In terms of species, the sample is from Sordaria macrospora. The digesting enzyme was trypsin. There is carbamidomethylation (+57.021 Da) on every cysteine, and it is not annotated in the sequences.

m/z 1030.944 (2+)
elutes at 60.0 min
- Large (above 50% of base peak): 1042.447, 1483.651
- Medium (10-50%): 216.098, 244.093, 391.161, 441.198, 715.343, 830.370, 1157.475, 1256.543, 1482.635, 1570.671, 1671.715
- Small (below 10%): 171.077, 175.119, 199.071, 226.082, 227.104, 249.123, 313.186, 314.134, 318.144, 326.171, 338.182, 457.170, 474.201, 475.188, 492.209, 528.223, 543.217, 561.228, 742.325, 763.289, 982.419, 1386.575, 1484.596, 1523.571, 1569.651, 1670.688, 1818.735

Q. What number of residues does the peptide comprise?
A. Peptide length = 17 residues.

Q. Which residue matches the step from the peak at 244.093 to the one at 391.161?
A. The distance between the peaks is 147.068, which fits the residue mass of phenylalanine (F), 147.068.

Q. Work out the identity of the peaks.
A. 175.119 y_1 +R, 338.182 y_2 +Y, 715.343 y_5 +TFE, 830.370 y_6 +D, 1042.447 y_8 +PD, 1157.475 y_9 +D, 1256.543 y_10 +V, 1482.635 y_12 +PE, 244.093 b_2 +NE, 391.161 b_3 +F, 492.209 b_4 +T, 226.082 b_2-H2O, 474.201 b_4-H2O, 561.228 b_5-H2O, 216.098 a_2, 227.104 int PE, 249.123 int FT, 314.134 int SPE, 326.171 int PEV, 441.198 int PEVD

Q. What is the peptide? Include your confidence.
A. NEFTSPEVDPDDTFEYR [secure, 99%]

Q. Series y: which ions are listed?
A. y1, y2, y5, y6, y8, y9, y10 and y12.

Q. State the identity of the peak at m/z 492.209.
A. The peak at m/z 492.209 is b_4: the first 4 residues (NEFT), charge 1+.